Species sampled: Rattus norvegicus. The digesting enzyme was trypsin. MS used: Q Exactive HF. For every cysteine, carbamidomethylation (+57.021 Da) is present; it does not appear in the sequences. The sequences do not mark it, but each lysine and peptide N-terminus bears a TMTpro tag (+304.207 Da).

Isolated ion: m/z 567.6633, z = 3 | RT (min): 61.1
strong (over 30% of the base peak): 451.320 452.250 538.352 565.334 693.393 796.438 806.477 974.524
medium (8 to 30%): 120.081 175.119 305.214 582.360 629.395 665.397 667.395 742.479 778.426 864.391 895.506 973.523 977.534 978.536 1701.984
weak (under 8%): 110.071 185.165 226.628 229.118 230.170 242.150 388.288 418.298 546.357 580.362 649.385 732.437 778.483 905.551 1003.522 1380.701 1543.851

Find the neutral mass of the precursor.
Multiplying (m/z − 1.00728) by 3 gives a neutral mass of 1699.968 Da.

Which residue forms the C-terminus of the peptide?
Residue: lysine (K).

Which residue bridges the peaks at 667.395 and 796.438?
Gap of 129.043 observed, consistent with residue mass 129.043 for glutamate (E).

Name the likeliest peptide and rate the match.
* M(ox)LQLVEESK (prob. 99%)

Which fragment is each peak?
451.32 (y1), 538.35 (y2), 667.40 (y3), 796.44 (y4), 895.51 (y5), 452.25 (b1), 565.33 (b2), 693.39 (b3), 806.48 (b4), 905.55 (b5), 649.39 (y3-H2O), 778.43 (y4-H2O), 629.40 (b3-CH4SO), 742.48 (b4-CH4SO), 665.40 (a3), 778.48 (a4), 229.12 (VE internal), 242.15 (LQ internal), 305.21 (tag ion)

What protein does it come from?
Synaptosomal-associated protein 25 (Snap25, P60881), residues 32 to 40.

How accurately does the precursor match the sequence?
We calculate m/z 567.6631, so the error is +0.3 ppm.